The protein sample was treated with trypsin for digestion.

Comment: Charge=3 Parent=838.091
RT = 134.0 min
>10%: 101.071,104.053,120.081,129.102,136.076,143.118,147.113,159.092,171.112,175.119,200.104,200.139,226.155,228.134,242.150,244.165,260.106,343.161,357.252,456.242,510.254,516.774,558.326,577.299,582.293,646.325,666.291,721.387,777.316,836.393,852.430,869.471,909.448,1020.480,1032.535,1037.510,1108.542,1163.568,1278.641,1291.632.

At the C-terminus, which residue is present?
Lysine [K].

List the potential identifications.
* NLDLKGDLYMAGLAQGMYSNLPK, 99%

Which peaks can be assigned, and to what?
m/z 244.165: y2
m/z 909.448: y8
m/z 136.076: imm(Y)
m/z 1032.535: b9
m/z 104.053: imm(M)
m/z 1108.542: y10
m/z 1291.632: b12
m/z 129.102: y1-18
m/z 1037.510: y9
m/z 228.134: b2
m/z 200.139: a2
m/z 721.387: y6
m/z 1020.480: y9-17
m/z 558.326: y5
m/z 869.471: b8
m/z 582.293: b10^2+
m/z 147.113: y1
m/z 343.161: b3
m/z 852.430: y7
m/z 646.325: b12^2+
m/z 1163.568: b10
m/z 101.071: imm(Q)
m/z 242.150: internal-AGL
m/z 260.106: internal-MAG
m/z 1278.641: y12
m/z 357.252: y3
m/z 200.104: internal-AQ
m/z 510.254: y9-18^2+
m/z 143.118: internal-GL-28
m/z 226.155: y2-18
m/z 516.774: b9^2+
m/z 171.112: internal-GL
m/z 456.242: b4

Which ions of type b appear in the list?
b2, b3, b4, b8, b9, b10 and b12.

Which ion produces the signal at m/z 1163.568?
m/z 1163.568 corresponds to b10, i.e. the first 10 residues (NLDLKGDLYM), charge 1+.

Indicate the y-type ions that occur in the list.
y1, y2, y3, y5, y6, y7, y8, y9, y10 and y12.

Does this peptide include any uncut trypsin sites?
Yes: after K5 (1 in all).